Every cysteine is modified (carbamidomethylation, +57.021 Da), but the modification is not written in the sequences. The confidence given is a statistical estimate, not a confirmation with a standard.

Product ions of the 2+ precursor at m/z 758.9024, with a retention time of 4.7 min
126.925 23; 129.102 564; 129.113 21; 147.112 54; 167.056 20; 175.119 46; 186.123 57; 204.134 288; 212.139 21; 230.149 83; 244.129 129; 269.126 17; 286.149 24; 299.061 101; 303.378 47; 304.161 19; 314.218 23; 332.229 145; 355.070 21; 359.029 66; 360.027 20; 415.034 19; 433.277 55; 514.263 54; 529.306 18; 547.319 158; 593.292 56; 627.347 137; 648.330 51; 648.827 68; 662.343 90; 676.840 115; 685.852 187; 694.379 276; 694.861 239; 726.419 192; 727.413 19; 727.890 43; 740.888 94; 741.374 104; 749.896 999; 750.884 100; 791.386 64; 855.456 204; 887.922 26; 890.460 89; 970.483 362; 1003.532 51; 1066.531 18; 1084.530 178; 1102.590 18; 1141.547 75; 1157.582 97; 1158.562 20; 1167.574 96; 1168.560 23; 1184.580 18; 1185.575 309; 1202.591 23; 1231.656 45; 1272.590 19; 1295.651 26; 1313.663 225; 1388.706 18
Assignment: EREVIVEDNTKGK
Estimated confidence: confident
Runners-up: -
Modifications: none
Calculated mass: 1515.7893 Da
Bonds covered: 12 of 12
Observed mass: 1515.790 Da
What each peak is: y(1)-H2O = 129.102, imm(R) = 129.113, y(1) = 147.112, y(2)-H2O = 186.123, y(2) = 204.134, internal TK-H2O = 212.139, internal TK = 230.149, b(2)-NH3 = 269.126, b(2) = 286.149, y(3)-H2O = 314.218, y(3) = 332.229, y(4) = 433.277, b(4) = 514.263, y(5)-H2O = 529.306, y(5) = 547.319, b(10)++ = 593.292, b(5) = 627.347, b(11)-H2O++ = 648.330, b(11)-NH3++ = 648.827, y(6) = 662.343, b(12)-H2O++ = 676.840, b(12)++ = 685.852, y(12)++ = 694.379, b(6) = 726.419, precursor-H2O++ = 749.896, y(7) = 791.386, b(7) = 855.456, y(8) = 890.460, b(8) = 970.483, y(9) = 1003.532, b(9)-H2O = 1066.531, b(9) = 1084.530, y(10) = 1102.590, a(10) = 1157.582, b(10)-H2O = 1167.574, b(10)-NH3 = 1168.560, b(10) = 1185.575, y(11) = 1231.656, b(11)-H2O = 1295.651, b(11) = 1313.663

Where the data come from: Cleaved with trypsin. The fragments were produced by HCD.